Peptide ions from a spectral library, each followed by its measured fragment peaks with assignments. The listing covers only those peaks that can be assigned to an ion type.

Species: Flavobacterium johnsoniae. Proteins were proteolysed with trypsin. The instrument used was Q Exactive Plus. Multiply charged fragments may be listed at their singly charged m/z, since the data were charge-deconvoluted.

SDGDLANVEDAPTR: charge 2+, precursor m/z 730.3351
175.071 3 a2
175.118 3 y1
203.066 17 b2
260.087 7 b3
285.155 2 int. ANV
286.139 7 int. GDL
288.083 7 int. DGD
356.193 5 y3-NH3
357.103 15 b4-H2O
357.174 2 int. GDLA
373.218 22 y3
375.114 29 b4
444.257 49 y4
460.204 11 a5
470.187 6 b5-H2O
488.199 6 b5
541.223 3 b6-H2O
656.256 4 b7-NH3
673.283 2 b7
688.325 65 y6
772.348 4 b8
787.392 36 y7
884.409 10 y8-NH3
901.437 83 y8
955.459 3 y9-NH3
972.474 100 y9
1085.560 18 y10
1257.613 3 y12
Confidence: high